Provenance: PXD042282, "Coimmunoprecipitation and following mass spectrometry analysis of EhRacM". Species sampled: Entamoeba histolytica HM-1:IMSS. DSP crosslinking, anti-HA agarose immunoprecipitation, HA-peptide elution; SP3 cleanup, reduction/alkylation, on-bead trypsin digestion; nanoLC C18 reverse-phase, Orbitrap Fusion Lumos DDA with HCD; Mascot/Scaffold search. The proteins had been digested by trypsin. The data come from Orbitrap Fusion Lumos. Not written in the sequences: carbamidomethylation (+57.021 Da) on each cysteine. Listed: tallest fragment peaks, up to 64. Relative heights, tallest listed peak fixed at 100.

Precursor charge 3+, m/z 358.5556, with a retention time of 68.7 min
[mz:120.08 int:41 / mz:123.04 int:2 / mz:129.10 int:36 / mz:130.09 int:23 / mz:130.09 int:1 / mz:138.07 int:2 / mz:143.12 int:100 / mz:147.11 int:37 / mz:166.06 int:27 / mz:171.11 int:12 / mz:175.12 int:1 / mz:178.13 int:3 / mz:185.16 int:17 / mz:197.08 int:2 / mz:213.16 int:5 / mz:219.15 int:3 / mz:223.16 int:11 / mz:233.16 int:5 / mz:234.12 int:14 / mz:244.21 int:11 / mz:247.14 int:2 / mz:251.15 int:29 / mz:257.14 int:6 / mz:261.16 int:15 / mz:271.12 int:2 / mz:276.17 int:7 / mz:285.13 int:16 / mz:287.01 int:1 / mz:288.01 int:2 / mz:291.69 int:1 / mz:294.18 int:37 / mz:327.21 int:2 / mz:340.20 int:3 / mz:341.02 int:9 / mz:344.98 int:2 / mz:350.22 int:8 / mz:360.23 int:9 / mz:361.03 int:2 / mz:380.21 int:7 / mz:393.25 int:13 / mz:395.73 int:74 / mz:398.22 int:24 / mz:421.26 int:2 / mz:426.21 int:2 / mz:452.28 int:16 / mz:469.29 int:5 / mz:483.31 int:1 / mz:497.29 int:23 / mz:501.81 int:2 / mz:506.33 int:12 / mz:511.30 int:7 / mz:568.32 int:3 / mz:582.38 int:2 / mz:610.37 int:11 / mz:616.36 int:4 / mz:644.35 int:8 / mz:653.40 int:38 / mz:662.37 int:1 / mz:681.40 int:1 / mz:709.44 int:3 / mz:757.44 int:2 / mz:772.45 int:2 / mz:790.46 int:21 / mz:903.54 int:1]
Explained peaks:
y(1): 147.11
y(2): 294.18
y(3): 393.25
y(4): 506.33
y(5): 653.40
y(6): 790.46
y(6)(2+): 395.73
y(7): 903.54
y(7)(2+): 452.28
y(8)(2+): 501.81
b(2): 171.11
b(4): 421.26
b(5): 568.32
b(6): 681.40
y(1)-H2O: 129.10
y(1)-NH3: 130.09
y(2)-H2O: 276.17
a(2): 143.12
int. VI-CO: 185.16
int. VI: 213.16
int. VF-CO: 219.15
int. IH-CO: 223.16
int. FL-CO: 233.16
int. VF: 247.14
int. IH: 251.15
int. HF-CO: 257.14
int. FL: 261.16
int. HF: 285.13
int. VIH: 350.22
int. FLV: 360.23
int. IHF: 398.22
int. VIHF: 497.29
int. IHFL: 511.30
imm F: 120.08
Peptide candidates:
  AVIHFLVFK (prob. 99%)
PTMs: none
Molecular formula: C55H84N12O10
Theoretical neutral mass: 1072.6433 Da
Mass error: +1.5 ppm
Intensity explained: 83%
Cleavages seen: 8 of 8
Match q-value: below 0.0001
Neutral mass: 1072.645 Da